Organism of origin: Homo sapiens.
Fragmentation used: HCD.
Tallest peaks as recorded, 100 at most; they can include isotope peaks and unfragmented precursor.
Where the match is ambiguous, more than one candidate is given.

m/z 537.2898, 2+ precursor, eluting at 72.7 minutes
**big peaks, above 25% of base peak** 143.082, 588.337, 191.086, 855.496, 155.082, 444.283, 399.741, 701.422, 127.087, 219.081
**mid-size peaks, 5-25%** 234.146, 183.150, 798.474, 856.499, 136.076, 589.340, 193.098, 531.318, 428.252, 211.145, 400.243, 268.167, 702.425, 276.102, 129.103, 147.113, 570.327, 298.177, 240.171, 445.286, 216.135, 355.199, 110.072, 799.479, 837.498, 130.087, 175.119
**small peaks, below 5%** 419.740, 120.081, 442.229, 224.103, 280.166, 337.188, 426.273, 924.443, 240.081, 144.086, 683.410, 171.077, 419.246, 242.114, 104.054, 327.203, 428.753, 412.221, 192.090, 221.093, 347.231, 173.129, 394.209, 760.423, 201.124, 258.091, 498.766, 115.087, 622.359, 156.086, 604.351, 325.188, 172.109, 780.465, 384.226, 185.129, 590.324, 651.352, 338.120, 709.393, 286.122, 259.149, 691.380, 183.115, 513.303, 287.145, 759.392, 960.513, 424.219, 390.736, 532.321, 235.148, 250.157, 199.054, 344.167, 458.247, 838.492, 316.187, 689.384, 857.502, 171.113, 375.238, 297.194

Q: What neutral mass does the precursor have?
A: It is 1072.565 Da, since (m/z − 1.00728) × 2 gives that value.

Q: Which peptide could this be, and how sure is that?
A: SMGPLGSPLSK (confident, 99%)

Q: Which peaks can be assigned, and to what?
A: imm. M at 104.054; internal GP-CO at 127.087; y1-H2O at 129.103; y1-NH3 at 130.087; y1 at 147.113; internal GP at 155.082; internal GP+i at 156.086; internal LG at 171.113; internal LS-CO at 173.129; internal LS-H2O at 183.115; internal PL-CO at 183.150; a2 at 191.086; a2+i at 192.090; internal LS at 201.124; internal PL at 211.145; y2-H2O at 216.135; b2 at 219.081; internal GSP-H2O at 224.103; y2 at 234.146; y2+i at 235.148; internal GSP at 242.114; b3-H2O at 258.091; internal GPL at 268.167; b3 at 276.102; internal SPL-H2O at 280.166; internal MGP at 286.122; internal SPL at 298.177; internal GPLG at 325.188; y3 at 347.231; internal PLGS at 355.199; y8-H2O(2+) at 390.736; y8(2+) at 399.741; y8(2+)+i at 400.243; y9-H2O(2+) at 419.246; y9-NH3(2+) at 419.740; y4-H2O at 426.273; y9(2+) at 428.252; y9(2+)+i at 428.753; y4 at 444.283; y4+i at 445.286; y5-H2O at 513.303; y5 at 531.318; y5+i at 532.321; y6-H2O at 570.327; y6 at 588.337; y6+i at 589.340; y7-H2O at 683.410; y7 at 701.422; y7+i at 702.425; y8-H2O at 780.465; y8 at 798.474; y8+i at 799.479; y9 at 855.496; y9+i at 856.499; y9+2i at 857.502

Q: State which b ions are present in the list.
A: b2 and b3.

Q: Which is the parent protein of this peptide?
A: Phosphoenolpyruvate carboxykinase, cytosolic [GTP] (PCK1, P35558), residues 145 to 155.

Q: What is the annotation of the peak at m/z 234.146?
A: m/z 234.146 represents y2, namely the last 2 residues (SK), charge 1+.

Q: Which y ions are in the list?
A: y1, y2, y3, y4, y5, y6, y7, y8 and y9.